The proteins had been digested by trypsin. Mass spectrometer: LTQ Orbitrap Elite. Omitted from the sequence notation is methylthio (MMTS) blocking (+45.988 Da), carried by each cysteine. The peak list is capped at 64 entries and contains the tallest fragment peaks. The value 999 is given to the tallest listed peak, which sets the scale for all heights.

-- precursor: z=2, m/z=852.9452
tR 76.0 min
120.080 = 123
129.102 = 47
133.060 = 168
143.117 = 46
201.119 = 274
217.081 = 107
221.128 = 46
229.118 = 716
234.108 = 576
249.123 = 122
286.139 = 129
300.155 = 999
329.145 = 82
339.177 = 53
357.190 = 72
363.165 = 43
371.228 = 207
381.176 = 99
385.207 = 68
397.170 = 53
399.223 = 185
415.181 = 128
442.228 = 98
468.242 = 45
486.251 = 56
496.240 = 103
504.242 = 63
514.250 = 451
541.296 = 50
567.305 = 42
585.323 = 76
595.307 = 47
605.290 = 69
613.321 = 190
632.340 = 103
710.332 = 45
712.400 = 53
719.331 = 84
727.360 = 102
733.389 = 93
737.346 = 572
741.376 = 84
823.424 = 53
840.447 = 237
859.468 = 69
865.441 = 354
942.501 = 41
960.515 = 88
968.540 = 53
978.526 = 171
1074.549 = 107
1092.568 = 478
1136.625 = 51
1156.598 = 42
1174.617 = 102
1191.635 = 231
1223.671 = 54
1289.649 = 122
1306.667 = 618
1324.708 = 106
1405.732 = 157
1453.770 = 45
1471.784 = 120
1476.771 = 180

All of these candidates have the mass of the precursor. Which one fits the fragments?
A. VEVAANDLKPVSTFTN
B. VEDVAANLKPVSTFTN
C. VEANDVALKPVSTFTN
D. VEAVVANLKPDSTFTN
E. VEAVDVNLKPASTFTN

Answer E: VEAVDVNLKPASTFTN. For the b and y ions, the match counts are 11 for A, 11 for B, 11 for C, 13 for D and 23 for E.

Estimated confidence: 99%
Annotation: 120.080 is Imm-F | 133.060 is y(1) | 217.081 is y(2)-NH3 | 221.128 is int TF-CO | 229.118 is b(2) | 234.108 is y(2) | 249.123 is int TF | 286.139 is int AVD | 300.155 is b(3) | 329.145 is int DVN | 363.165 is y(3)-H2O | 371.228 is a(4) | 381.176 is y(3) | 385.207 is int AVDV | 399.223 is b(4) | 415.181 is int EAVD | 442.228 is int DVNL | 496.240 is b(5)-H2O | 504.242 is int PASTF | 514.250 is b(5) | 585.323 is a(6) | 595.307 is b(6)-H2O | 605.290 is int PASTFT | 613.321 is b(6) | 710.332 is b(7)-NH3 | 719.331 is y(7)-H2O | 727.360 is b(7) | 737.346 is y(7) | 823.424 is b(8)-NH3 | 840.447 is b(8) | 865.441 is y(8) | 960.515 is y(9)-H2O | 968.540 is b(9) | 978.526 is y(9) | 1074.549 is y(10)-H2O | 1092.568 is y(10) | 1136.625 is b(11) | 1174.617 is y(11)-NH3 | 1191.635 is y(11) | 1223.671 is b(12) | 1289.649 is y(12)-NH3 | 1306.667 is y(12) | 1324.708 is b(13) | 1405.732 is y(13) | 1453.770 is b(14)-H2O | 1471.784 is b(14) | 1476.771 is y(14)